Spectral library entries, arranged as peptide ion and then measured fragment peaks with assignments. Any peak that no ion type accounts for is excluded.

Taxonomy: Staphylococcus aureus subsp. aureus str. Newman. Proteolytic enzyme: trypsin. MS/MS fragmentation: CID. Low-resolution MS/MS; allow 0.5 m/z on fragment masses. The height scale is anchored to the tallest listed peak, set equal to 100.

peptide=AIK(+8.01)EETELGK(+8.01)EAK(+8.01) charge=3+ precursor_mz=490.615
226.17	13	y2
331.39	7	y6^2
446.34	9	y8^2
548.41	17	y5
575.37	27	y10^2
622.95	43	b11^2
643.30	100	y11^2
658.30	6	b12^2
661.53	10	y6
809.53	13	b7
Assignment confidence: 99%

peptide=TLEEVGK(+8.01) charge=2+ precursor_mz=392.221
187.15	35	a2
215.08	22	b2
383.36	25	precursor-H2O^2
440.33	5	y4
473.35	2	b4
551.43	2	y5-H2O
569.40	100	y5
682.50	3	y6
Assignment confidence: 99%

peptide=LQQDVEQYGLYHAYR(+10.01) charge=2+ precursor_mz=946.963
419.20	11	y3
485.26	7	b4
556.32	39	y4
584.33	8	b5
713.37	16	b6
719.48	39	y5
817.73	46	y13-H2O^2
826.42	25	y13^2
832.54	20	y6
841.58	8	b7
881.73	14	y14-H2O^2
889.54	100	y7
890.64	13	y7 isotope
1004.60	11	b8
1052.67	51	y8
1053.66	10	y8 isotope
1174.76	9	b10
1180.74	44	y9
1291.70	12	y10-H2O
1309.76	62	y10
1310.82	14	y10 isotope
1337.79	12	b11
1408.83	24	y11
1474.85	14	b12
1523.97	19	y12
1545.93	9	b13
1651.88	13	y13
1709.00	9	b14
Assignment confidence: 99%

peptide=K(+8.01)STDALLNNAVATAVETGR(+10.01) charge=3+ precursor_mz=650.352
343.25	22	y3
472.24	50	y4
483.40	18	b9^2
518.86	81	b10^2
559.59	18	b11-H2O^2
568.33	49	b11^2
571.36	100	y5
572.44	20	y5 isotope
596.38	20	a6
603.93	47	b12^2
624.48	20	b6
642.46	43	y6
680.88	60	b14-H2O^2
690.04	60	b14^2
737.62	19	b7
739.40	27	b15^2
743.42	44	y7
804.18	25	b16^2 or y16-H2O^2
814.45	93	y8
854.55	16	b17^2 or y17-H2O^2
895.56	29	y9-H2O
896.49	18	y9-H2O isotope
913.61	29	y9
1036.70	16	b10
1135.71	17	b11
Assignment confidence: 99%